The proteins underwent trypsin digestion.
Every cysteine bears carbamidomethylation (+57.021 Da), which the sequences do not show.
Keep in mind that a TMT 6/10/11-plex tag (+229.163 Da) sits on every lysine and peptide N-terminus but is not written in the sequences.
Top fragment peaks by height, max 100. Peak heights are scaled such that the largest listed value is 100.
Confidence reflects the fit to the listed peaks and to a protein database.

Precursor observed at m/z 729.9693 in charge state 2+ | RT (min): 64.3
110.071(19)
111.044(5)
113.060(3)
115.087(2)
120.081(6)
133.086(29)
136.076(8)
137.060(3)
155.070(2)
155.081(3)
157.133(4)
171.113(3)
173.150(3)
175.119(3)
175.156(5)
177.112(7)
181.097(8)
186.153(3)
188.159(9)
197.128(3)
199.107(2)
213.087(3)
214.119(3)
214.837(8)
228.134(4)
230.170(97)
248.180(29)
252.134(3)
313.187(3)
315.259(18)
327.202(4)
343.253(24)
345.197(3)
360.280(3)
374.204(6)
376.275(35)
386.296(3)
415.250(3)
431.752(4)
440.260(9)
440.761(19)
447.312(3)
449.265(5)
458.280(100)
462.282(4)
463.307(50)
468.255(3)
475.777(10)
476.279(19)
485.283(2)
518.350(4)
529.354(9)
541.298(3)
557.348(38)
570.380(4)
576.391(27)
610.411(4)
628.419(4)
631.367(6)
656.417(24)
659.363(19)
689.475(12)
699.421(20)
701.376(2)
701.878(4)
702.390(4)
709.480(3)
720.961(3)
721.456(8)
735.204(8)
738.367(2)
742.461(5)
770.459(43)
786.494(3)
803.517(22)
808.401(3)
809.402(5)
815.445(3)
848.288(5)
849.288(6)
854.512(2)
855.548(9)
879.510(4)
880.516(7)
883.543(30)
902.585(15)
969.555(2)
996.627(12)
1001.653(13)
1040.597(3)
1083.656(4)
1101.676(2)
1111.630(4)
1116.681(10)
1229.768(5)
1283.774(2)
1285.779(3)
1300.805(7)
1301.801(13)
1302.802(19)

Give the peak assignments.
  376.275 y(1)+
  463.307 y(2)+
  576.391 y(3)+
  689.475 y(4)+
  803.517 y(5)+
  902.585 y(6)+
  1001.653 y(7)+
  1116.681 y(8)+
  343.253 b(1)+
  458.280 b(2)+
  557.348 b(3)+
  656.417 b(4)+
  770.459 b(5)+
  883.543 b(6)+
  996.627 b(7)+
  1083.656 b(8)+
  786.494 y(5)-NH3+
  315.259 a(1)+
  529.354 a(3)+
  628.419 a(4)+
  742.461 a(5)+
  855.548 a(6)+
  720.961 parent-H2O++
  721.456 parent-NH3++
  214.119 internal VN
  228.134 internal NL
  313.187 internal VVN
  327.202 internal VNL
  230.170 intact tag

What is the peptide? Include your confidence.
LDVVNLISK, 99%

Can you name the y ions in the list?
y1, y2, y3, y4, y5, y6, y7 and y8.

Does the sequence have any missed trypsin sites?
Missed cleavages: none.

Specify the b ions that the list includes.
b1, b2, b3, b4, b5, b6, b7 and b8.